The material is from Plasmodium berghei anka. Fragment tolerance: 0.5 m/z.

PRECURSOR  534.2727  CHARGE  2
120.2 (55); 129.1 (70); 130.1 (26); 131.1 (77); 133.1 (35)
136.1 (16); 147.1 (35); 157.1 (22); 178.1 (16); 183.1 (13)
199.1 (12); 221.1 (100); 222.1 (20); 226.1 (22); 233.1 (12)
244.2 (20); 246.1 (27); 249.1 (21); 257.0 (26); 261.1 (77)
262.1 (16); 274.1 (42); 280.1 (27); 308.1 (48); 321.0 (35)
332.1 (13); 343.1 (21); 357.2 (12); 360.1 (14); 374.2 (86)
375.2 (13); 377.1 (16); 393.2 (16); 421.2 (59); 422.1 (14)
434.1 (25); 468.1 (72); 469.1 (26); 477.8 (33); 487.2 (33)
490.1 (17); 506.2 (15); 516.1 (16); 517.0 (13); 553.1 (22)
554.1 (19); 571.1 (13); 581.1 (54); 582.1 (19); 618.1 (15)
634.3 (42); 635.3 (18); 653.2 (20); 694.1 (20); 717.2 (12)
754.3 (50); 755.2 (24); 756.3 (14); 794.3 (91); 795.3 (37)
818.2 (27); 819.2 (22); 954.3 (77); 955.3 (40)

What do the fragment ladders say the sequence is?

Precursor m/z 534.2727 at 2+ works out to 1066.531 Da neutral mass.

For the y series, read from the C-terminus and start from water plus a proton (19.018):
y1 147.1: +128.1 = K/Q
y2 261.1: +114.0 = N
y3 374.2: +113.1 = L/I
y4 487.2: +113.0 = L/I
y5 634.3: +147.1 = F
y6 794.3: +160.0 = C(+57.02)
y7 954.3: +160.0 = C(+57.02)
The last y ion falls 113.2 short of MH+, which corresponds to L/I

b ladder, read from the N-terminal end, beginning with a proton (1.007):
b2 274.1: +273.1 = a gap that could be C(+57.02) + L/I, or S + W
b3 434.1: +160.0 = C(+57.02)
b4 581.1: +147.0 = F
b5 694.1: +113.0 = L/I
The last b ion falls 355.4 short of MH+ minus water, which corresponds to an unread stretch

The peptide in the match is IC[+57.0215]C[+57.0215]FILNK, at 1066.530 Da by calculation. The steps do not tell L from I or K from Q, so the letters chosen there are not shown by the ladders.

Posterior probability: 0.99
Peak annotations: y(1) (147.1), y(2) (261.1), y(3) (374.2), y(4) (487.2), y(5) (634.3), y(6) (794.3), y(7) (954.3), y(7)^2+ (477.8), b(2) (274.1), b(3) (434.1), b(4) (581.1), b(5) (694.1), y(1)-H2O (129.1), y(3)-NH3 (357.2), a(2) (246.1), y(4)^2+ or y(2)-NH3 (244.2), immonium F (120.2), y(3) isotope (375.2), b(4) isotope (582.1), y(5) isotope (635.3), y(6) isotope (795.3), y(7) isotope (955.3)